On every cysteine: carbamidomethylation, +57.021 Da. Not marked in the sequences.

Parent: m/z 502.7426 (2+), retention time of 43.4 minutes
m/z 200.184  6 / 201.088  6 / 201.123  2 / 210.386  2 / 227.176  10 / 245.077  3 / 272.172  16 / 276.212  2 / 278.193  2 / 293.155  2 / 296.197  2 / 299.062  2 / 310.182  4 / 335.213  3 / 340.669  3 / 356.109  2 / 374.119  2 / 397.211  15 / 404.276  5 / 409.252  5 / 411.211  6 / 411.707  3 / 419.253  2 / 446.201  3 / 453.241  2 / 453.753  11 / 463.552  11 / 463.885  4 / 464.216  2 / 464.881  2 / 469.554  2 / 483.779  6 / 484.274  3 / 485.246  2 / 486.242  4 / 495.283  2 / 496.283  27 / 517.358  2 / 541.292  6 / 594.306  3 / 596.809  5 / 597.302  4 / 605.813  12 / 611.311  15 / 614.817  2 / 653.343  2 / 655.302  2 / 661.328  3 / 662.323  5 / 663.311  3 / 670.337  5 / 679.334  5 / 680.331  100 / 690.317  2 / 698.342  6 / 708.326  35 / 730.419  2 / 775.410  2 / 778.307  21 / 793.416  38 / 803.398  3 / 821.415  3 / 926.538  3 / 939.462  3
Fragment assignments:
* 310.182 = y2 +ER[Label:13C(6)]
* 409.252 = y3 +V
* 496.283 = y4 +S
* 611.311 = y5 +D
* 778.307 = y6 +S[Phospho]
* 446.201 = y7(2+) +I
* 227.176 = b2 +LI
* 293.155 = y2-17
* 680.331 = y6-98
* 340.669 = y6-98(2+)
* 793.416 = y7-98
* 397.211 = y7-98(2+)
* 296.197 = b3-98
* 453.753 = prec-98(2+)
ID: LIS[Phospho]DSVER[Label:13C(6)]
Confidence: 0.99
PTMs: phosphorylation on S3 and a heavy SILAC label on R8
Formula: C32[13C]6H68N11O18P
Mass error: +2.4 ppm
Bonds covered: 6 of 7
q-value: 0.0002
Organism: Homo sapiens
Observed mass: 1003.471 Da

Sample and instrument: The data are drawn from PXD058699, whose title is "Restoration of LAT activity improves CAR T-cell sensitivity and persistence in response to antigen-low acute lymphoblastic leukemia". The sample was sourced from Homo sapiens. Sample details: strain: Jurkat (CD22BBz CAR clone) co-incubated with NALM6; material: cells; time: 15 min co-incubation; extract: phosphopeptides (TiO2 and Fe-NTA enrichment); fraction: high pH fraction 6. Digestion protease: trypsin. The fragmentation method was HCD, and the measurements were made on Q Exactive HF-X.